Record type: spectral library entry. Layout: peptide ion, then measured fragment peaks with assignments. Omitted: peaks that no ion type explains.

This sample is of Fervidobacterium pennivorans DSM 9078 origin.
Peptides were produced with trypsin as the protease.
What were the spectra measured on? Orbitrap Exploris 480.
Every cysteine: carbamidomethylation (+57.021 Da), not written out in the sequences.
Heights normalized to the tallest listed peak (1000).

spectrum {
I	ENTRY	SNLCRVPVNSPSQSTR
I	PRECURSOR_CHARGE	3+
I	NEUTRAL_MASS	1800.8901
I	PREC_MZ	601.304
174.088 (109) <a2>; 175.118 (218) <y1>; 185.056 (167) <b2-NH3>;
202.082 (643) <b2>; 307.642 (47) <b5-NH3++>; 311.172 (123) <internal PVN>;
315.164 (96) <b3>; 316.153 (75) <b5++>; 338.173 (453) <y6++>;
357.171 (77) <b6-NH3++>; 363.198 (108) <y3>; 372.685 (61) <y7-H2O++>;
381.690 (81) <y7++>; 405.700 (83) <b7-NH3++>; 414.213 (178) <b7++>;
491.258 (106) <y4>; 536.772 (67) <y10++>; 560.277 (62) <y5-H2O>;
561.259 (55) <y5-NH3>; 578.289 (336) <y5>; 614.267 (72) <b5-NH3>;
631.290 (221) <b5>; 658.320 (61) <y6-NH3>; 664.356 (76) <y12++>;
664.861 (87) <y12++ isotope>; 675.340 (1000) <y6>; 702.372 (128) <a6>;
713.340 (125) <b6-NH3>; 730.369 (309) <b6>; 735.366 (73) <y13-H2O++>;
735.858 (67) <y13-NH3++>; 736.364 (76) <y13-NH3++ isotope>; 744.371 (533) <y13++>;
762.376 (290) <y7>; 791.908 (50) <y14-H2O++>; 792.401 (102) <y14-NH3++>;
800.915 (436) <y14++>; 859.390 (86) <y8-NH3>; 876.418 (720) <y8>;
898.495 (120) <a8>; 926.487 (223) <b8>; 958.467 (54) <y9-NH3>;
975.481 (82) <y9>; 1040.532 (137) <b9>; 1055.494 (52) <y10-NH3>;
1072.532 (144) <y10>; 1099.564 (104) <a10>; 1127.566 (64) <b10>;
1171.603 (48) <y11>
}
Reliability: 0.99

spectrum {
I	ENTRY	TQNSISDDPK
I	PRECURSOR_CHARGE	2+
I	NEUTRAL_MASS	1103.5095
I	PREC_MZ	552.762
129.102 (168) <y1-H2O>; 130.086 (34) <y1-NH3>; 147.113 (124) <y1>;
173.128 (17) <internal SI-CO>; 174.088 (14) <internal NS-CO>; 201.123 (17) <internal SI>;
202.082 (47) <internal NS>; 202.118 (45) <a2>; 212.103 (60) <b2-H2O>;
213.086 (39) <b2-NH3>; 226.155 (122) <y2-H2O>; 230.113 (401) <b2>;
243.109 (23) <internal QN>; 244.165 (1000) <y2>; 297.156 (37) <internal NSI-H2O>;
315.167 (59) <internal NSI>; 318.091 (23) <internal SDD>; 326.145 (14) <b3-H2O>;
327.133 (15) <b3-NH3>; 344.157 (42) <b3>; 359.193 (46) <y3>;
402.200 (17) <internal NSIS>; 413.178 (49) <b4-H2O>; 474.215 (30) <y4>;
526.260 (12) <b5-H2O>; 543.238 (14) <y5-H2O>; 561.251 (193) <y5>;
674.333 (70) <y6>; 761.367 (142) <y7>; 857.392 (22) <y8-H2O>;
858.383 (85) <y8-NH3>; 875.405 (361) <y8>; 986.434 (36) <y9-NH3>
}
Reliability: 0.99

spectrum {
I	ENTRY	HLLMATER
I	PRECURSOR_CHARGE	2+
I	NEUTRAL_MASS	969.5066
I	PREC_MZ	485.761
158.092 (69) <y1-NH3>; 173.092 (313) <internal AT>; 175.118 (432) <y1>;
223.155 (725) <a2>; 251.150 (542) <b2>; 346.223 (114) <b3-H2O>;
360.688 (41) <y6++>; 364.235 (54) <b3>; 388.182 (57) <y3-NH3>;
476.246 (89) <y4>; 607.283 (242) <y5>; 720.368 (1000) <y6>;
833.454 (524) <y7>
}
Reliability: 0.99